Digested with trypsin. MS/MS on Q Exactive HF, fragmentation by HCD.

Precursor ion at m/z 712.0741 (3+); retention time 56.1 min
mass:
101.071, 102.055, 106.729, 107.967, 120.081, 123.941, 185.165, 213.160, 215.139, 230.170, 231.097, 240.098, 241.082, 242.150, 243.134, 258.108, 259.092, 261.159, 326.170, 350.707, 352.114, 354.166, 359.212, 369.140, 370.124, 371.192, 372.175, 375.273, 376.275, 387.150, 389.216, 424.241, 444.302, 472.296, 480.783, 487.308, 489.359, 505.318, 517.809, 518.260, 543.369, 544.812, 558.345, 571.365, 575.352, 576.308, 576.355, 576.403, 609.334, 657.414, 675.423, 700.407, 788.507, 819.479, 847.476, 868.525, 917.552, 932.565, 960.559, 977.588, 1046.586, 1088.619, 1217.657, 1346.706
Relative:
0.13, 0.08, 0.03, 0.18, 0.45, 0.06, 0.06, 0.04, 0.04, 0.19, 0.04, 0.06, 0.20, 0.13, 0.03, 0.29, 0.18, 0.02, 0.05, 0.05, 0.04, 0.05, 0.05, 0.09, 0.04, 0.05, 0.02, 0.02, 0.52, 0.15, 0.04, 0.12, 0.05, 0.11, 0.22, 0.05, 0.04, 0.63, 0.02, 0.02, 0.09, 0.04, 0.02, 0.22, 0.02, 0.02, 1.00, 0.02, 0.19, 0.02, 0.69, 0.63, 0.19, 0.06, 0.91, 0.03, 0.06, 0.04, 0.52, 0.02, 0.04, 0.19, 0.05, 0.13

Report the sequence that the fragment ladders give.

The precursor appears at m/z 712.0741 with charge 3+; its neutral mass is 2133.200 Da.

Beginning at water plus a proton (19.018), read the y ions from the C-terminus:
y1 376.275: +357.257 = K(+229.16)
y2 505.318: +129.043 = E
y3 576.355: +71.037 = A
y4 675.423: +99.068 = V
y5 788.507: +113.084 = L/I
y6 917.552: +129.045 = E
y7 1046.586: +129.034 = E
The last y ion falls 1087.62 short of MH+, which corresponds to a gap, not read here

b series | from N-terminus | start H+ (1.007):
b1 359.212: +358.205 = E with the terminal +229.16
b2 472.296: +113.084 = L/I
b3 571.365: +99.069 = V
b4 700.407: +129.042 = E
b5 847.476: +147.069 = F
b6 960.559: +113.083 = L/I
b7 1088.619: +128.060 = Q
b8 1217.657: +129.038 = E
b9 1346.706: +129.049 = E

The peptide in the match is [TMT6plex]-ELVEFLQEEIVAEK[TMT6plex], at 2133.197 Da by calculation. These steps cannot tell L from I.

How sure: very strong, 99%
Marked peaks:
y3	576.355
b5	847.476
y4	675.423
b4	700.407
y2	505.318
b6	960.559
y1	376.275
immonium F	120.081
internal QE	258.108
b3	571.365
internal EE-H2O	241.082
b7	1088.619
whole tag	230.170
y5	788.507
internal EE	259.092
internal QEE	387.150
b9	1346.706
immonium Q	101.071
internal LQ	242.150
b2	472.296
internal QEE-H2O	369.140
a3	543.369
immonium E	102.055
internal QE-H2O	240.098
y6	917.552
a5	819.479
internal LV-CO	185.165
internal EEI-H2O	354.166
internal LQE	371.192
b1	359.212
b8	1217.657
a2	444.302
y2-H2O	487.308
y7	1046.586
internal EE-CO	231.097
internal EI-CO	215.139
internal LV	213.160
a6	932.565
internal FLQ	389.216
internal EI	243.134
internal EFLQ	518.260
internal EEI	372.175
internal FL	261.159
y3-H2O	558.345
y4-H2O	657.414